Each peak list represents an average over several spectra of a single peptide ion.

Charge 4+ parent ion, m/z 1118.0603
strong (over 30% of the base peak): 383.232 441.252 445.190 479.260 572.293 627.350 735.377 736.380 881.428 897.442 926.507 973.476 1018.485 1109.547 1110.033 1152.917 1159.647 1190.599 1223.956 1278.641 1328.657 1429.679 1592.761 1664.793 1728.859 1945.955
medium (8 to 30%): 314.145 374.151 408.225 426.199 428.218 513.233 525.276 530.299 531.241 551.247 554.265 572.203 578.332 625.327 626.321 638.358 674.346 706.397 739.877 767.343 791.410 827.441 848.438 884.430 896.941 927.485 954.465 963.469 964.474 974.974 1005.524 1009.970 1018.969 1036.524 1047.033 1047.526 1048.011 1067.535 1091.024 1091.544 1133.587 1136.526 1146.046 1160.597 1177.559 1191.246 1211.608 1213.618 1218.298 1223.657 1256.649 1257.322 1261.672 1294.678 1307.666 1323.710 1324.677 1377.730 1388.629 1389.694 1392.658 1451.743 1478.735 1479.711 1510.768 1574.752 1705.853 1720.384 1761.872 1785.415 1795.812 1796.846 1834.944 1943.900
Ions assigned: 408.225 [y4], 479.260 [y5 +A], 578.332 [y6 +V], 706.397 [y7 +Q], 1177.559 [y11], 1278.641 [y12 +T], 1377.730 [y13 +V], 1478.735 [y14 +T], 739.877 [y14++], 1664.793 [y16 +GE], 1761.872 [y17 +P], 881.428 [y17++], 1945.955 [y19 +PS], 973.476 [y19++], 1047.033 [y20++ +F], 1324.677 [y25++], 1728.859 [y33++], 1152.917 [y33+++], 1785.415 [y34++ +L], 1190.599 [y34+++], 1834.944 [y35++ +V], 1223.657 [y35+++], 1256.649 [y36+++ +V], 374.151 [b3 +MQN], 445.190 [b4 +A], 1160.597 [y11-NH3], 964.474 [y19-H2O++], 1146.046 [y22-NH3++], 1720.384 [y33-NH3++], 572.203 [b6-NH3], 314.145 [int. QNA], 1047.526 [y20++ isotope], 1048.011 [y20++ 2nd isotope]
Possible sequences:
- MQNAGSLVVLGSIN(deam)ADHILNLQSFPSPGETVTGNHYQVAFGGK - 0.55
- MQNAGSLVVLGSINADHILN(deam)LQSFPSPGETVTGNHYQVAFGGK - 0.30

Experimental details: The specimen is from Escherichia coli. Fragment ions were generated by HCD.